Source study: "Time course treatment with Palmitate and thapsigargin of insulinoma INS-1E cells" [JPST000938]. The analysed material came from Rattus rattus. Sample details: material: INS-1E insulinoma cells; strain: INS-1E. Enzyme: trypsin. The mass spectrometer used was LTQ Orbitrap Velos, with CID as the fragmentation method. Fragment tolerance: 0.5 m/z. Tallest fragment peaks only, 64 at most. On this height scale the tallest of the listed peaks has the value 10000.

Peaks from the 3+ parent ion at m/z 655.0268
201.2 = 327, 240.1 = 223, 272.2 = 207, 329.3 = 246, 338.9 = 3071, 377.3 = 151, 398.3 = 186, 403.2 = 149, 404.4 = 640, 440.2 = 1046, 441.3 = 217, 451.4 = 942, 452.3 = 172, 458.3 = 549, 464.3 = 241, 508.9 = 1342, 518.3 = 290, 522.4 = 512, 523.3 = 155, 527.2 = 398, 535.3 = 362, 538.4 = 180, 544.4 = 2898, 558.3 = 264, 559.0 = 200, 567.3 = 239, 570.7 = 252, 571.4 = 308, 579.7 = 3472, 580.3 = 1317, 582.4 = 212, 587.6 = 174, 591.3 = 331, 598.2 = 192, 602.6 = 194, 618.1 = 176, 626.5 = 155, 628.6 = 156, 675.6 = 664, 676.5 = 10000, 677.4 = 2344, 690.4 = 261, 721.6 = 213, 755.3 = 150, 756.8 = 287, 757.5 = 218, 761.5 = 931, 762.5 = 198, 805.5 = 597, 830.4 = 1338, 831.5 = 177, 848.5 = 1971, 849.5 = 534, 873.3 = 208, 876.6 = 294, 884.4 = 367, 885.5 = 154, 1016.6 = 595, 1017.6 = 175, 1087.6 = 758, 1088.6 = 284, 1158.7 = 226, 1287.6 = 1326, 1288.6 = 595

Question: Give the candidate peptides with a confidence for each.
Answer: [iTRAQ8plex]-VNGDASPAAAEPGAK[iTRAQ8plex]
Confidence: high, 99%

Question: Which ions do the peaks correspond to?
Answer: y4++ 338.9; b1+ 404.4; y1+ 451.4; y1+ isotope 452.3; b7-H2O++ 464.3; b8++ 508.9; b2+ 518.3; y2+ 522.4; y2+ isotope 523.3; b9-H2O++ 535.3; b9++ 544.4; b10++ 579.7; y4+ 676.5; y4+ isotope 677.4; b4+ 690.4; b13++ 721.6; b5+ 761.5; b5+ isotope 762.5; y5+ 805.5; b6-H2O+ 830.4; b6+ 848.5; b6+ isotope 849.5; y6+ 876.6; b8+ 1016.6; b8+ isotope 1017.6; b9+ 1087.6; b9+ isotope 1088.6; b10+ 1158.7; b11+ 1287.6; b11+ isotope 1288.6